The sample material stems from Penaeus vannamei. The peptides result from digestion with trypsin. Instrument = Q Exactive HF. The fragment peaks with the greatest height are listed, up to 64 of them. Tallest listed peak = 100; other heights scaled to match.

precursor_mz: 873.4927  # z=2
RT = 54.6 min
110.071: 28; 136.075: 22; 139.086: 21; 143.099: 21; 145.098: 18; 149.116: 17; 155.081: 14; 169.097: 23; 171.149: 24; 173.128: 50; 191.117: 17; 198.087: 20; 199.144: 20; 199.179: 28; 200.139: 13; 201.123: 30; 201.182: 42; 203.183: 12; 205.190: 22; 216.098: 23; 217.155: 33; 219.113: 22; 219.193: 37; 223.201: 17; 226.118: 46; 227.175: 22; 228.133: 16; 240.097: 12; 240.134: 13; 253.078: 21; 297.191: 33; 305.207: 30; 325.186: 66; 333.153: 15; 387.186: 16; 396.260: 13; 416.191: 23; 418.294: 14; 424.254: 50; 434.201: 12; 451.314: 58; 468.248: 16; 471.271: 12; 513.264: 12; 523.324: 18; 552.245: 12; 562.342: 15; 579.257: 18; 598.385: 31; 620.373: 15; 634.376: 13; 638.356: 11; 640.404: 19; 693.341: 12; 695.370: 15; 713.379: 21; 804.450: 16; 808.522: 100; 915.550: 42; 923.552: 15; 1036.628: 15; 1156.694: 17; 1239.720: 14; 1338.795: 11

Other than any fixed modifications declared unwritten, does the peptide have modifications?
Yes. The peptide carries the following: an iTRAQ 8-plex tag on K12.

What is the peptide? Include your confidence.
{"AFNTYILDPIFK(itraq8)": 0.99}

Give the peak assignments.
136.075 Y immonium, 191.117 a2, 219.113 b2, 333.153 b3, 416.191 b4-H2O, 434.201 b4, 451.314 y1, 579.257 b5-H2O, 598.385 y2, 808.522 y4, 923.552 y5, 1036.628 y6

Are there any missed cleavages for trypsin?
No missed sites.

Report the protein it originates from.
Elongation factor 2 (C7M84_017234, A0A423SKS4), residues 276 to 287; number of other genes with the same peptide: 2.